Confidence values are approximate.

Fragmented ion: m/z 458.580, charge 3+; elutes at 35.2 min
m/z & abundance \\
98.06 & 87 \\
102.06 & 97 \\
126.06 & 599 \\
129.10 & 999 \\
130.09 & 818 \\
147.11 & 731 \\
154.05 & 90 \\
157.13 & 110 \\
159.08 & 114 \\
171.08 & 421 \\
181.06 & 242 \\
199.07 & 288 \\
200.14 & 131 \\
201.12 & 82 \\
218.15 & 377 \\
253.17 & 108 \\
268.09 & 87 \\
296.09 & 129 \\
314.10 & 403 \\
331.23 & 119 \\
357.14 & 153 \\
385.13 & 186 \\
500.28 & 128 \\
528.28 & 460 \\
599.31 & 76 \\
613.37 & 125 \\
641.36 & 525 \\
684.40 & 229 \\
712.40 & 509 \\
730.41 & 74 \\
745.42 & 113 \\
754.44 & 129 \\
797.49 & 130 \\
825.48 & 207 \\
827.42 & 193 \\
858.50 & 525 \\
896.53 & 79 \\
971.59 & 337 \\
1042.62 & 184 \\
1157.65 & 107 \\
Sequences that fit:
1. ESDAILREEIAK, probability 99%
Theoretical neutral mass: 1372.7198 Da | Matched intensity: 57% | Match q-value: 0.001 | Organism: Priestia megaterium | Observed mass: 1372.718 Da | Residues whose order the peaks leave open: E1-S2, R7-E9
Assigned peaks:
147.11 → y1
218.15 → y2
331.23 → y3
745.42 → y6
858.50 → y7
971.59 → y8
1042.62 → y9
1157.65 → y10
129.10 → y1-18
130.09 → y1-17
200.14 → y2-18
201.12 → y2-17
199.07 → b2-18
314.10 → b3-18
385.13 → b4-18
102.06 → a1
528.28 → int(LREE)

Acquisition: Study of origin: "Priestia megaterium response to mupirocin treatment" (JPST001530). This sample is of Priestia megaterium NBRC 15308 = ATCC 14581 origin. Experimental condition: strain: NBRC 15308 (ATCC 14581). The proteins had been digested by trypsin. Measurements were performed with Q Exactive as the instrument.